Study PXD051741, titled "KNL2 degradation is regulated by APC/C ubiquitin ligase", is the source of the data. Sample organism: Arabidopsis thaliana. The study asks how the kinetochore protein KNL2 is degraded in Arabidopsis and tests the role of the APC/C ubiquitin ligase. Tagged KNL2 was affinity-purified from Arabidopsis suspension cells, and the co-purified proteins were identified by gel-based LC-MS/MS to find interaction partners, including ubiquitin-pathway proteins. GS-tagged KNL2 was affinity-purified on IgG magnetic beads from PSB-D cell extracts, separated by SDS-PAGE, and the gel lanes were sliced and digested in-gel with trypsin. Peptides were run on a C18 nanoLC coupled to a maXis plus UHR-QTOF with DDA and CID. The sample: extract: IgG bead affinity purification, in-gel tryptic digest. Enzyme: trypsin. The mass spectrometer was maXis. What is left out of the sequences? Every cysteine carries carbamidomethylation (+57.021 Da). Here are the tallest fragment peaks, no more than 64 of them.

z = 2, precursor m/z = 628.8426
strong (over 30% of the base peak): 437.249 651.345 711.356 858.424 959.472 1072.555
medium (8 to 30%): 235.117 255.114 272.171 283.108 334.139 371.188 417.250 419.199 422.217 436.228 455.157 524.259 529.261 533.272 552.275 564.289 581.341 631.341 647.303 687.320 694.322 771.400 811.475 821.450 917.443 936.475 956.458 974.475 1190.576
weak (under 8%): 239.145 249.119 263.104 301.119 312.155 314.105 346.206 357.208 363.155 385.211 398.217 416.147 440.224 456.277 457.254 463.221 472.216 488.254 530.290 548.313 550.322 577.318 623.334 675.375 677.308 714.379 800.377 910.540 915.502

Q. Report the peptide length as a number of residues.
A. Residues: 10.

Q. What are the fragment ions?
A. 419.20 is y3-NH3 | 436.23 is y3 | 564.29 is y4 | 711.36 is y5 | 821.45 is b7 | 858.42 is y6 | 959.47 is y7 | 1072.56 is y8

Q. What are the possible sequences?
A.
#1 AILTFFQNFR 99%

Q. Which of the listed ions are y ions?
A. y3, y4, y5, y6, y7 and y8.

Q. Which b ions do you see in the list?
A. b7.

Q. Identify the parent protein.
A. ARM repeat superfamily protein (At5g06120, F4K2C1), residues 550 to 559 (other genes whose proteins hold it: 2).